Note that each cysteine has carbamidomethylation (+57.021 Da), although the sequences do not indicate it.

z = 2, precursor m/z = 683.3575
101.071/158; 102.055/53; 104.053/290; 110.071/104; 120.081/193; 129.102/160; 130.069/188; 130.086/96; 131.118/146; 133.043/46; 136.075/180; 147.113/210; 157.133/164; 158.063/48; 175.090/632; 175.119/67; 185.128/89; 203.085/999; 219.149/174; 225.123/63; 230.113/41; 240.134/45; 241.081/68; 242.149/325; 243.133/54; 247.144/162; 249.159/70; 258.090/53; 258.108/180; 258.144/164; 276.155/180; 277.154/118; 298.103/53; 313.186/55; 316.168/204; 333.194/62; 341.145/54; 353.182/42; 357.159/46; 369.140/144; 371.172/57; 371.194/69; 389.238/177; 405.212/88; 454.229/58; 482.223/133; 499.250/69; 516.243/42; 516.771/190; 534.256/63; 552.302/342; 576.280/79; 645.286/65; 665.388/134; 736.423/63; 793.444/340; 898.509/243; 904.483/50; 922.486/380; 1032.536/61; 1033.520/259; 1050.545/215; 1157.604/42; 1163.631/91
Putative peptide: MAIQEGAIYLEK (0.99)
Chemical formula: C61H100N14O19S | Error: -0.4 ppm | Backbone bonds with an ion: 10 of 11 | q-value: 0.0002 | Neutral mass: 1364.700 Da | Order not shown by the fragments: M1-A2
Annotation: 203.085 is b2, 175.090 is a2, 922.486 is y8, 552.302 is y4, 793.444 is y7, 242.149 is internal IQ, 104.053 is immonium M, 1033.520 is y9-NH3, 1050.545 is y9, 147.113 is y1, 316.168 is b3, 516.771 is y9-H2O²⁺, 258.108 is internal QE, 276.155 is y2, 136.075 is immonium Y, 389.238 is y3, 258.144 is y2-H2O, 157.133 is internal AI-CO, 129.102 is y1-H2O, 101.071 is immonium Q, 665.388 is y5, 277.154 is internal IY, 130.086 is y1-NH3, 1163.631 is y10, 185.128 is internal AI, 405.212 is internal GAIY, 249.159 is internal IY-CO, 371.194 is internal IQE, 225.123 is internal LE-H2O, 736.423 is y6, 1032.536 is y9-H2O, 313.186 is internal AIQ, 243.133 is internal LE, 102.055 is immonium E, 904.483 is y8-H2O, 353.182 is internal IQE-H2O, 230.113 is internal QE-CO

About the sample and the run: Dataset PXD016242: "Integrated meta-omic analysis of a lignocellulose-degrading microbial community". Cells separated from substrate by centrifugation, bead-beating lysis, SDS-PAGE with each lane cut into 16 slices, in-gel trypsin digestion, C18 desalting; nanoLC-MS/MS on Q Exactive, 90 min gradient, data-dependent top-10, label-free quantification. Sample conditions: organism: SEM1b microbial consortium (Ruminiclostridium thermocellum, Coprothermobacter proteolyticus, Methanothermobacter thermautotrophicus and others); material: cells from culture; medium: spruce cellulose medium; time: 18 h. Enzyme used for proteolysis: trypsin. Spectra were acquired by HCD fragmentation; the instrument was Q Exactive.